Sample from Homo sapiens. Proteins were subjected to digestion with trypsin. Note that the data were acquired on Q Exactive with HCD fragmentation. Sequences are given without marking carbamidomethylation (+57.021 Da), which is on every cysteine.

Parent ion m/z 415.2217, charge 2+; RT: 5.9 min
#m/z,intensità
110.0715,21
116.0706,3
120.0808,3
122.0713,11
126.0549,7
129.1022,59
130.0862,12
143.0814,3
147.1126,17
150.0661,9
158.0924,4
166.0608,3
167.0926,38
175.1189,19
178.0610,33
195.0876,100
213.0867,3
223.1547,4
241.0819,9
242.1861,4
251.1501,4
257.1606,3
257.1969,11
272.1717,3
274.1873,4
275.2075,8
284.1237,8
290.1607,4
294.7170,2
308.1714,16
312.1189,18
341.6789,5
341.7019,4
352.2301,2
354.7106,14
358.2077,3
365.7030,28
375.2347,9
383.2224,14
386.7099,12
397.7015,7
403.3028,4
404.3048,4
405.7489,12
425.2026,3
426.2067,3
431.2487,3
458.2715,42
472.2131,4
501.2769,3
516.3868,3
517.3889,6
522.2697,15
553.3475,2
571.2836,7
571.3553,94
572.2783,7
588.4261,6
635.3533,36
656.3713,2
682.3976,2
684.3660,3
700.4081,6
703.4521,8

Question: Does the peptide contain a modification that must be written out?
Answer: The answer is yes: oxidation on M4.

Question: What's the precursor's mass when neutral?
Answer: Neutral mass: 828.429 Da; formula: (m/z − 1.00728) × 2.

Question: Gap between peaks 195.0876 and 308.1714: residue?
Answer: The gap amounts to 113.0838; the matching residue is leucine or isoleucine (L/I) at residue mass 113.0841.

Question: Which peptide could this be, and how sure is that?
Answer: GHLM[Oxidation]TVR - firm, 99%

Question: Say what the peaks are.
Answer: b(2) at 195.0876, y(5)-CH4SO at 571.3553, y(4)-CH4SO at 458.2715, a(2) at 167.0926, y(5) at 635.3533, H immonium at 110.0715, y(1) at 175.1189, b(3) at 308.1714, y(4) at 522.2697, prec-CH4SO++ at 383.2224, y(6)-CH4SO++ at 354.7106, y(6)++ at 386.7099, y(3) at 375.2347, y(1)-NH3 at 158.0924, b(3)-H2O at 290.1607, y(2) at 274.1873, y(2)-NH3 at 257.1606, y(3)-NH3 at 358.2077

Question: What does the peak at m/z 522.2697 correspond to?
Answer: Assignment for m/z 522.2697: y(4), i.e. the last 4 residues (MTVR), charge 1+.

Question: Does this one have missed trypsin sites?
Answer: Missed sites: 0.

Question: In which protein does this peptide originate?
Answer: Thrombomodulin (THBD, P07204), residues 57 to 63.